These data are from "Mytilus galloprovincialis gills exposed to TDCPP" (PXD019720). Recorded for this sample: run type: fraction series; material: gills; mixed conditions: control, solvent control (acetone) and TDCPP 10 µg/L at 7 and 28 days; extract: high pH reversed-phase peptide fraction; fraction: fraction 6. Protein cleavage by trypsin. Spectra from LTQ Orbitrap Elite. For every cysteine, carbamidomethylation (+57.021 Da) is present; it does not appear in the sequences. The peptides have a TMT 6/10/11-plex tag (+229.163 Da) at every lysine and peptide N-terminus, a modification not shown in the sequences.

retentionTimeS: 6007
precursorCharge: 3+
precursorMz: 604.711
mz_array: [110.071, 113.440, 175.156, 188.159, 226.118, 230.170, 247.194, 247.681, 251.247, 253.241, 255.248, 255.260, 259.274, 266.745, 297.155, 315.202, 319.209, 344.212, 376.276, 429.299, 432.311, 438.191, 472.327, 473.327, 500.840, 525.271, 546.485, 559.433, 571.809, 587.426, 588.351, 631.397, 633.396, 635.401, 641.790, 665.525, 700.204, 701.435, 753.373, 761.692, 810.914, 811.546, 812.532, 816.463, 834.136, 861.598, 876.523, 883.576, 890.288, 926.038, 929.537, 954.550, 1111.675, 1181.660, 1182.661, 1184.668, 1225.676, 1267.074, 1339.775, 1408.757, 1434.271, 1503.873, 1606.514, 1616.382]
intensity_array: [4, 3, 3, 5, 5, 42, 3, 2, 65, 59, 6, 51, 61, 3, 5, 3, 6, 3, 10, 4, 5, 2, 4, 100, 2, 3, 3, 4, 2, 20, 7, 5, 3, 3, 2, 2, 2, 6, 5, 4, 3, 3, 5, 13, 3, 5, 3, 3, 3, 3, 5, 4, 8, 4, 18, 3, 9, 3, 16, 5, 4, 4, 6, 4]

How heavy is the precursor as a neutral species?
The neutral mass is 1811.111 Da, from (m/z − 1.00728) × 3.

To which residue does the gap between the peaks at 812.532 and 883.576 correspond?
For a gap of 71.044, the match is alanine (A), with residue mass 71.037.

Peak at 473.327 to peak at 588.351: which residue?
The spacing comes out at 115.024. That corresponds to aspartate (D), residue mass 115.027.

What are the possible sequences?
  KPQAIDLDPK, probability 99%

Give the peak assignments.
376.276: y1
473.327: y2
588.351: y3
701.435: y4
816.463: y5
929.537: y6
1225.676: y9
587.426: b1
812.532: b3
883.576: b4
1111.675: b6
1339.775: b8
559.433: a1
297.155: internal PQA
230.170: whole tag

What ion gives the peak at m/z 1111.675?
The ion observed at m/z 1111.675 is b6. It represents the first 6 residues (KPQAID), charge 1+.

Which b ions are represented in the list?
b1, b3, b4, b6 and b8.

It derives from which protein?
Dynein heavy chain, axonemal (MGAL_10B063050, A0A8B6DPS1), residues 2151 to 2160 (other genes whose proteins hold it: 1).